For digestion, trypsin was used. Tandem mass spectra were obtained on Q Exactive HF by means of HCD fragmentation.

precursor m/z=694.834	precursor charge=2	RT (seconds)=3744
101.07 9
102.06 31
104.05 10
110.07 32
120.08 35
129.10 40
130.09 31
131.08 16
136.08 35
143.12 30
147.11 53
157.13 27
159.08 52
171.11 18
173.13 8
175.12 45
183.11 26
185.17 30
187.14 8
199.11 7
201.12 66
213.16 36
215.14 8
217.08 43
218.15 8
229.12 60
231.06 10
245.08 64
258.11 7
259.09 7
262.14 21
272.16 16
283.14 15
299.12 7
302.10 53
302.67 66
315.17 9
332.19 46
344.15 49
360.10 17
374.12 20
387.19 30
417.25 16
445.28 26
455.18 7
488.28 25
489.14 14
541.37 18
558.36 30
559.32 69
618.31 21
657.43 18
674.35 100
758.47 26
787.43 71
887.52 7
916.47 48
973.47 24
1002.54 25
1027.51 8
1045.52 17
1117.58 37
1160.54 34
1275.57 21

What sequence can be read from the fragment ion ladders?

A neutral mass of 1387.653 Da follows from the precursor at m/z 694.834 with charge 2+.

The y ions, taken from the C-terminus, build up from water plus a proton (19.018):
y1 175.12: +156.10 = R
y3 417.25: +242.13 = a gap consistent with E + L/I, or K + N
y4 488.28: +71.03 = A
y5 559.32: +71.04 = A
y6 674.35: +115.03 = D
y7 787.43: +113.08 = L/I
y8 916.47: +129.04 = E
y9 1045.52: +129.05 = E
y10 1160.54: +115.02 = D
y11 1275.57: +115.03 = D
Mass difference, last y ion to MH+: 113.09 = L/I

b ladder, read from the N-terminal end, beginning with a proton (1.007):
b2 229.12: +228.11 = a gap consistent with D + L/I, or E + V, or M + P
b3 344.15: +115.03 = D

Putting the steps together: LDDEELDAA<242.13>R. This is not a full sequence. I and L are not distinguished.

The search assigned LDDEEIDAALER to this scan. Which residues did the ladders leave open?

Gap 242.13 -> LE (242.127)
Calculated mass 1387.647 Da; observed 1387.653 Da.

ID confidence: 99%
Assignments:
175.12  y1
417.25  y3
488.28  y4
559.32  y5
674.35  y6
787.43  y7
916.47  y8
1045.52  y9
1160.54  y10
1275.57  y11
229.12  b2
344.15  b3
1027.51  y9-H2O
455.18  b4-H2O
201.12  a2
258.11  internal-DAA
360.10  internal-DDE
374.12  internal-DEE
489.14  internal-DDEE
102.06  imm(E)